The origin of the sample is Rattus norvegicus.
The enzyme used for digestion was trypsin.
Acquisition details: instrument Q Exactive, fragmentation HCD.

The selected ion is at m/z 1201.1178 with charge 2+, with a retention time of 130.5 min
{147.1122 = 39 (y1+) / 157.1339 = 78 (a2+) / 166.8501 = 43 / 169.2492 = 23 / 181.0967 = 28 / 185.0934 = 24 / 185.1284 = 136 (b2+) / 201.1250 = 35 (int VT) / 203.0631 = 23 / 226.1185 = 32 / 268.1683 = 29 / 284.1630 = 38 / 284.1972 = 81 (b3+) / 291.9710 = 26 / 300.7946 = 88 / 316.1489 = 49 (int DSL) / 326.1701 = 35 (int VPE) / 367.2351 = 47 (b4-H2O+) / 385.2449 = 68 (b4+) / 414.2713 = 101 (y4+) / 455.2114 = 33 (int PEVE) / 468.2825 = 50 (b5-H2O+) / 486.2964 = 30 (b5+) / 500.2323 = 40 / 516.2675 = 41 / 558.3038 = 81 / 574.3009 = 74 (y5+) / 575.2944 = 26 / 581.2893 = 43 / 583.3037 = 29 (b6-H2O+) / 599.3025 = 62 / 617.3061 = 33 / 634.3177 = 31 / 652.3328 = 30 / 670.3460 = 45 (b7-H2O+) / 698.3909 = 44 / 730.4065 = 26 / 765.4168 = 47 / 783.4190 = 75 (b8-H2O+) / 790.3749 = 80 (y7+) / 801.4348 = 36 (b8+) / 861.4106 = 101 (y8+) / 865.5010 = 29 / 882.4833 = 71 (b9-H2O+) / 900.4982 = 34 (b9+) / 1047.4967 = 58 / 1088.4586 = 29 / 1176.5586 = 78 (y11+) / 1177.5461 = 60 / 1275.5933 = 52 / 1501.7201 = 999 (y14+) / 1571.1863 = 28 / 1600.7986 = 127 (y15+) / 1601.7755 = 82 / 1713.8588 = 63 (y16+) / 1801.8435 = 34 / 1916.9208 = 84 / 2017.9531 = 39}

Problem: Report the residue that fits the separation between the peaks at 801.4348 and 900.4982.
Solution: Gap 99.0634: valine (V), residue mass 99.0684.

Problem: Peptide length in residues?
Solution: 23 residues.

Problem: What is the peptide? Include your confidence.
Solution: AIVTTDSLVPEVESVASEC[Carbamidomethyl]PGLK
Confidence: 99%

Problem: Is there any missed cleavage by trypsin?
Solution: The peptide contains none.

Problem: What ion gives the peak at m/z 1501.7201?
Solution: m/z 1501.7201 is due to y14+, that is, the last 14 residues (PEVESVASECPGLK), charge 1+.

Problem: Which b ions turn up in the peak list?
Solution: b2, b3, b4, b5, b8 and b9.

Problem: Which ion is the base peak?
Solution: m/z 1501.7201: y14+, the last 14 residues (PEVESVASECPGLK), charge 1+.